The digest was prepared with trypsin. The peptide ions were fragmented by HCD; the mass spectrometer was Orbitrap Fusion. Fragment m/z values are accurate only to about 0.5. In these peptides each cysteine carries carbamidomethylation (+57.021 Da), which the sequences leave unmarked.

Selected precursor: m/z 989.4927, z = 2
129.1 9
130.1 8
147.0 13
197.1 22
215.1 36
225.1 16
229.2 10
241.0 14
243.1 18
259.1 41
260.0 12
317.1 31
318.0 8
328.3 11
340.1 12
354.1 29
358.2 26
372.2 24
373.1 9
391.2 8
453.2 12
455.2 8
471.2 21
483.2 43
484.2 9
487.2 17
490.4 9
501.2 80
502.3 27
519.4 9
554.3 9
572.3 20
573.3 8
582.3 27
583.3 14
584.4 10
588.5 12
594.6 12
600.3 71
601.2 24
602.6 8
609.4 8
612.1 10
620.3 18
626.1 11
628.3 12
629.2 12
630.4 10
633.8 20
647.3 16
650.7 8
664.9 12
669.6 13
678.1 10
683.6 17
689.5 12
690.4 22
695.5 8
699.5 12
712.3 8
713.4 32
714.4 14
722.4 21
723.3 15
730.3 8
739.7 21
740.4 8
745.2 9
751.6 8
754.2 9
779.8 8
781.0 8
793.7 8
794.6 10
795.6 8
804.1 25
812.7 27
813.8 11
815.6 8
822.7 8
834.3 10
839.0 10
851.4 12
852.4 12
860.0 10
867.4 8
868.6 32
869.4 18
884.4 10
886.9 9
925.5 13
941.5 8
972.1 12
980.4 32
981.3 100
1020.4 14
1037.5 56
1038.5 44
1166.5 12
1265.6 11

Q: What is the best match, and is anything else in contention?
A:
#1 EIEEVIVEGEEGYRQAK	0.99

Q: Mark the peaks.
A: 129.1 -> y1-H2O | 147.0 -> y1 | 215.1 -> a2 | 225.1 -> b2-H2O | 243.1 -> b2 | 354.1 -> b3-H2O | 372.2 -> b3 | 373.1 -> b3 M+1 | 483.2 -> b4-H2O | 484.2 -> b4-H2O M+1 | 501.2 -> b4 | 519.4 -> y9^2 | 572.3 -> a5 | 582.3 -> b5-H2O | 600.3 -> b5 | 601.2 -> b5 M+1 | 647.3 -> y5-H2O | 695.5 -> b6-H2O | 713.4 -> b6 | 714.4 -> b6 M+1 | 722.4 -> y6 | 730.3 -> y13-H2O^2 | 739.7 -> y13^2 | 804.1 -> y14^2 | 851.4 -> y7 | 868.6 -> y15^2 | 941.5 -> b8 | 1037.5 -> y9 | 1038.5 -> y9 M+1 | 1166.5 -> y10 | 1265.6 -> y11

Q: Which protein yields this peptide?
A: Ribonuclease E (rne, A0ABU5LQ99, Sphingomonas sanguinis), residues 301 to 317.